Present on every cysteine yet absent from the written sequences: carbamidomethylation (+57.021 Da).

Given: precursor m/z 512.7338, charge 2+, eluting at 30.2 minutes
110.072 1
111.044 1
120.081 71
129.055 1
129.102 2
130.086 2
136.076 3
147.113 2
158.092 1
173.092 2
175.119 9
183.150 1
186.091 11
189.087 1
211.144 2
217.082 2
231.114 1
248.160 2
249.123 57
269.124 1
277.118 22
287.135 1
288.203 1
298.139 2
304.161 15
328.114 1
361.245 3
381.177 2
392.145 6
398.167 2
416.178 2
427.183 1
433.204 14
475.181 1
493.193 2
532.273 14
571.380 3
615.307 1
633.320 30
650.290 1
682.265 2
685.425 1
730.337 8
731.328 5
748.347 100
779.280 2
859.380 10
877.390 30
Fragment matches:
175.119,y1
304.161,y2
433.204,y3
532.273,y4
633.320,y5
748.347,y6
877.390,y7
277.118,b2
392.145,b3
493.193,b4
158.092,y1-NH3
287.135,y2-NH3
416.178,y3-NH3
615.307,y5-H2O
730.337,y6-H2O
731.328,y6-NH3
859.380,y7-H2O
475.181,b4-H2O
249.123,a2
189.087,internal DT-CO
217.082,internal DT
120.081,immonium F
Best match: FEDTVEER
Probability correct: 99%
Other contenders: none
Mods: none; Monoisotopic mass: 1023.4509 Da; Protein match: Histone-binding protein RBBP7 (RBBP7, Q16576); Species: Homo sapiens; Precursor neutral mass: 1023.453 Da; Order not shown by the fragments: none

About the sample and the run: Taxonomy: Homo sapiens. Ion dissociation was performed by HCD.